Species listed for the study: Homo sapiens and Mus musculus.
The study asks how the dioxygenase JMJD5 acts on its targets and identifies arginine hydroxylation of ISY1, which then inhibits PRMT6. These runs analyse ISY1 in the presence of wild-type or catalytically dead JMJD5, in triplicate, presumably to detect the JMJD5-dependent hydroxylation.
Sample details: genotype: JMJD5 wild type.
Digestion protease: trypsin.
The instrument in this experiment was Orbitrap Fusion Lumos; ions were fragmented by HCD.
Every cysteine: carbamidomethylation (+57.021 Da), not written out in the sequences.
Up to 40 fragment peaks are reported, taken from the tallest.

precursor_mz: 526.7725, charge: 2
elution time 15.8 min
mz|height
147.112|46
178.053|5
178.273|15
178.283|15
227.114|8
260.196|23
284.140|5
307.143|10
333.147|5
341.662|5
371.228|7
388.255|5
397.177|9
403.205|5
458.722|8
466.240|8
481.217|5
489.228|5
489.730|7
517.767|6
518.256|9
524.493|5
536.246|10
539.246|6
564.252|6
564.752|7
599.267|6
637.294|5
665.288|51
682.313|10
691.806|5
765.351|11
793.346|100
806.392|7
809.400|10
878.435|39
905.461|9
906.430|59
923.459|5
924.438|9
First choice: SREYEQLK
Estimated probability: 0.99
Calculated mass: 1051.5298 Da
Mass error: +0.6 ppm
Share of listed intensity explained: 71%
Bonds covered: 5 of 7
Ions assigned: {"147.112": "y1", "227.114": "b2-NH3", "260.196": "y2", "333.147": "b5^2", "371.228": "y3-NH3", "388.255": "y3", "397.177": "b6^2", "517.767": "precursor-H2O^2", "518.256": "precursor-NH3^2", "536.246": "b4", "637.294": "a5", "665.288": "b5", "765.351": "a6", "793.346": "b6", "809.400": "y6", "878.435": "a7", "906.430": "b7"}